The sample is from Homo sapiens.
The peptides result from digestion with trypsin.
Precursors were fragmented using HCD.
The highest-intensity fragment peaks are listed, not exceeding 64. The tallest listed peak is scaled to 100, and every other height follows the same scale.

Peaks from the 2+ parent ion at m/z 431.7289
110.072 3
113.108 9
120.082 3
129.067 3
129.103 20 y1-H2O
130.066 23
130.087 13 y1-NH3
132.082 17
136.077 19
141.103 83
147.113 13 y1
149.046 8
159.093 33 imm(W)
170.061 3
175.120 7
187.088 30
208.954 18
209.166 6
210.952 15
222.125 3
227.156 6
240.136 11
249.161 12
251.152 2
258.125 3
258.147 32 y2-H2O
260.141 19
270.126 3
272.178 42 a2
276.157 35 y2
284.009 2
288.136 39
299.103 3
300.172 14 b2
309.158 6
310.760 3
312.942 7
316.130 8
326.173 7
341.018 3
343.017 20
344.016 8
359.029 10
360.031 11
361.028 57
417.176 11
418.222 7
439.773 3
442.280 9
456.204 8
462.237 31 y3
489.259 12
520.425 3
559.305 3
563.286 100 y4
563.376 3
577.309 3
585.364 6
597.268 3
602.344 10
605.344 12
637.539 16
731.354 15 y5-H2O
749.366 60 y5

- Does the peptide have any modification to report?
  The answer is no.

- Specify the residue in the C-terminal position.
  K, that is, lysine.

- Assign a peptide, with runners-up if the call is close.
  1. IWTWEK (prob. 99%)